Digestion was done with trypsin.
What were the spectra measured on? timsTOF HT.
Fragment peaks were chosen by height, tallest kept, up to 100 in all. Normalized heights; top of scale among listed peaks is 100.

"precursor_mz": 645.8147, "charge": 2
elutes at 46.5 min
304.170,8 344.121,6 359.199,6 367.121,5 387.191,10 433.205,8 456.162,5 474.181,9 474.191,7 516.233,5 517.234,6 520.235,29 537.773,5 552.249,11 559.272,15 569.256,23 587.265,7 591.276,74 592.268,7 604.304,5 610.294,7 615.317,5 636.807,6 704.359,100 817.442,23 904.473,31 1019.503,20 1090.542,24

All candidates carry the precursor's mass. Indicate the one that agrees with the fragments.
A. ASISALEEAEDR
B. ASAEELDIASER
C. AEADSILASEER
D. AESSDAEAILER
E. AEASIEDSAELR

C, peptide AEADSILASEER. For the b and y ions, the match counts are 2 for A, 1 for B, 11 for C, 2 for D and 3 for E.

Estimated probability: 0.99
Assigned peaks:
y(3)	433.205
y(4)	520.235
y(5)	591.276
y(6)	704.359
y(7)	817.442
y(8)	904.473
y(9)	1019.503
y(10)	1090.542
y(11)²⁺	610.294
b(5)	474.181
b(6)	587.265
b(6)-H2O	569.256
a(6)	559.272
p-H2O²⁺	636.807
int ADSI	387.191